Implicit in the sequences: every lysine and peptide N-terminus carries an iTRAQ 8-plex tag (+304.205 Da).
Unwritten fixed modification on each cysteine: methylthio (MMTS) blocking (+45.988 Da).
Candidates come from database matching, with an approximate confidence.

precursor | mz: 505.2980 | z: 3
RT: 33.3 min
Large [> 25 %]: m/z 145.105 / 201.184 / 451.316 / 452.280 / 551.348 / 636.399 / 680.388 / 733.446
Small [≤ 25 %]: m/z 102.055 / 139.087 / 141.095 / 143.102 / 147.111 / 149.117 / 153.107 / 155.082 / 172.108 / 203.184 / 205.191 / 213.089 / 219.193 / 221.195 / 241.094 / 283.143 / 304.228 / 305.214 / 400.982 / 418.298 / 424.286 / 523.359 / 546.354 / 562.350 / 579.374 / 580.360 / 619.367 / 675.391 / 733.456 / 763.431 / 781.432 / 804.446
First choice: FVETPGQK 0.99
Modified residues: only the fixed ones
Error: -2.6 ppm
Share of listed intensity explained: 55%
Bond coverage: 7 of 7
Labelled peaks: 102.055 Imm-E, 155.082 int(PG), 305.214 whole tag, 424.286 a1, 451.316 y1, 452.280 b1, 523.359 a2, 551.348 b2, 562.350 y2-NH3, 579.374 y2, 619.367 y3-NH3, 636.399 y3, 680.388 b3, 733.456 y4, 763.431 b4-H2O, 781.432 b4

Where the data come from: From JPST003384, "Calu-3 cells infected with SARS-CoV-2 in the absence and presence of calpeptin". The biological source of the sample is Homo sapiens. Sample details: strain: Calu-3; material: cells. The protease used was trypsin. Spectra from TripleTOF 5600.